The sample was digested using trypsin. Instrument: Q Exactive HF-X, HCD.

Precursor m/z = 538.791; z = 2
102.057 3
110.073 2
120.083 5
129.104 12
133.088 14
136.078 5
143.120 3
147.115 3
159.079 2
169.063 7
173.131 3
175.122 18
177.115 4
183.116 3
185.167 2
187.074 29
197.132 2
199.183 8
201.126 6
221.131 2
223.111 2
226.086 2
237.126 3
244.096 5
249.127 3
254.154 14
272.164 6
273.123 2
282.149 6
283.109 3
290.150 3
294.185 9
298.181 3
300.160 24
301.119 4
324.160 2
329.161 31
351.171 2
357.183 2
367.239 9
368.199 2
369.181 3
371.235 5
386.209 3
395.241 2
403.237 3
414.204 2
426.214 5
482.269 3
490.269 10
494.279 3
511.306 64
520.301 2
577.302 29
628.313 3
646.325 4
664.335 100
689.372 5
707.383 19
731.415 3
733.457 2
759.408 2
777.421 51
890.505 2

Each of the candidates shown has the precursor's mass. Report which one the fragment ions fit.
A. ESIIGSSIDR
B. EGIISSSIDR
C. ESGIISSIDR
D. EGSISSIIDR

Candidate B: EGIISSSIDR. Totals of matched b and y ions: 5 for A, 10 for B, 5 for C and 5 for D.

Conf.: 0.99
Fragment annotation: 102.06 a1, 159.08 a2, 169.06 b2-H2O, 173.13 IS-CO internal, 175.12 y1, 183.12 IS-H2O internal, 187.07 b2, 201.13 IS internal, 272.16 a3, 273.12 y2-NH3, 282.15 b3-H2O, 290.15 y2, 300.16 b3, 324.16 y6-NH3^2+, 371.24 GIIS internal, 386.21 y3-NH3, 403.24 y3, 482.27 b5-H2O, 490.27 y4, 577.30 y5, 646.33 y6-H2O, 664.34 y6, 759.41 y7-H2O, 777.42 y7, 890.51 y8